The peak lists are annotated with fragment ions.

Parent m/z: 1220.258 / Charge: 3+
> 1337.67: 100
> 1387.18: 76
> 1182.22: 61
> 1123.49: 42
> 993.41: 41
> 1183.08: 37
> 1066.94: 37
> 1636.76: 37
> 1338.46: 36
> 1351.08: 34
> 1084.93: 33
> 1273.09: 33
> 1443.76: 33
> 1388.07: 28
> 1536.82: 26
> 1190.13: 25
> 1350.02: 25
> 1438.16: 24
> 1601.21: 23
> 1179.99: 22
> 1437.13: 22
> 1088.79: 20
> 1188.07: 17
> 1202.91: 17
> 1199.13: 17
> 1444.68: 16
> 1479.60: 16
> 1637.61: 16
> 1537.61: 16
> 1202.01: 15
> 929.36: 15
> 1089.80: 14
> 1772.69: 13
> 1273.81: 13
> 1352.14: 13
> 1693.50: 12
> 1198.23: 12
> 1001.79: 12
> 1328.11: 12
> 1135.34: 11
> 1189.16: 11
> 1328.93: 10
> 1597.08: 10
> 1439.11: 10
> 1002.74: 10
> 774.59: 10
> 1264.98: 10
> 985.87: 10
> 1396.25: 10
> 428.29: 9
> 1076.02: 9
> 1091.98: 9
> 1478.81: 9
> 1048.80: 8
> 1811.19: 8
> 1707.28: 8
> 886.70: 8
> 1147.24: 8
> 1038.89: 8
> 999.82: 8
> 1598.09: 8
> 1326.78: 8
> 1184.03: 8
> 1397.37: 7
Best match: not identified
Observed mass: 3657.752 Da

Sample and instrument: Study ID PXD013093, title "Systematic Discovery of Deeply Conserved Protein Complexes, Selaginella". The sample is from Selaginella moellendorffii. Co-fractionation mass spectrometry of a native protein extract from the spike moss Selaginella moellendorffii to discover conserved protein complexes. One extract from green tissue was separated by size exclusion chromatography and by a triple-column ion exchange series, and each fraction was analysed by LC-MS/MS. Sample details: run type: fraction series; material: green tissue; extract: native protein extract, size exclusion chromatography; fraction: SEC fraction 20. Digestion protease: trypsin. Spectrometer: Orbitrap Fusion Lumos. The fragment scans are low resolution (about ±0.5 m/z).